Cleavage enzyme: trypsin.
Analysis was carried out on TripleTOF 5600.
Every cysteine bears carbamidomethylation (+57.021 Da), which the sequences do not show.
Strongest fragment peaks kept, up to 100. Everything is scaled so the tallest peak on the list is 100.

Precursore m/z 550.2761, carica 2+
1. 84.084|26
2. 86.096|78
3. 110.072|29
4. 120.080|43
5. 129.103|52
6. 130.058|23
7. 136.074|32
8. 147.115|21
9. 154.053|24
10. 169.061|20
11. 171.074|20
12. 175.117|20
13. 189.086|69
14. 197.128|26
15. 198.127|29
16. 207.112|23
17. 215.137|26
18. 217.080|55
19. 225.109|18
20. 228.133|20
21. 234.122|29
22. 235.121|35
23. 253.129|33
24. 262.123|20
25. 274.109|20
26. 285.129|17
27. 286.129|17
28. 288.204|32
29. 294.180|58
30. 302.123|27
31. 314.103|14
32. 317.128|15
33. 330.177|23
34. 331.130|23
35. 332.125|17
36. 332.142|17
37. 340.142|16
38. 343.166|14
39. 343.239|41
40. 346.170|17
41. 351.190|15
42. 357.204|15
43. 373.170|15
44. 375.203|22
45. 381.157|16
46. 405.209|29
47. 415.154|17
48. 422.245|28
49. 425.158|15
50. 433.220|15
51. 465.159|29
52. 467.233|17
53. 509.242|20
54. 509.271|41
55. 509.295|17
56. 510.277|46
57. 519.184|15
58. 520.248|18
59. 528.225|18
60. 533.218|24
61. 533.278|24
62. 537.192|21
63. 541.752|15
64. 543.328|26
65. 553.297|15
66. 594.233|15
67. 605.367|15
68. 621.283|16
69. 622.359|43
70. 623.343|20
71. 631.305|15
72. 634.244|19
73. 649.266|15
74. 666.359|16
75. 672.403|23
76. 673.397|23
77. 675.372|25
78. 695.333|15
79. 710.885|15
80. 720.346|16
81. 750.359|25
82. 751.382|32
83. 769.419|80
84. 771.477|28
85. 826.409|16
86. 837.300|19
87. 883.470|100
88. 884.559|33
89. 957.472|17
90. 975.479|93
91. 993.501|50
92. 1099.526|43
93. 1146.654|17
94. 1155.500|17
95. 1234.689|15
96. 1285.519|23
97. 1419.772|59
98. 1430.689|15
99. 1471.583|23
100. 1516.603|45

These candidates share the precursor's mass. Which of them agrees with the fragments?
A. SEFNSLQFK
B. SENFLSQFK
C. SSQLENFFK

SENFLSQFK, candidate B. For the b and y ions, the match counts are 6 for A, 9 for B and 2 for C.

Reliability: 99%
Annotation: [(86.096, "imm L/I"), (120.080, "imm F"), (129.103, "y1-H2O"), (147.115, "y1"), (189.086, "a2"), (217.080, "b2"), (294.180, "y2"), (314.103, "b3-NH3"), (331.130, "b3"), (375.203, "internal NFL"), (405.209, "y3-NH3"), (422.245, "y3"), (509.271, "y4"), (541.752, "p-NH3 2+"), (622.359, "y5"), (769.419, "y6"), (883.470, "y7")]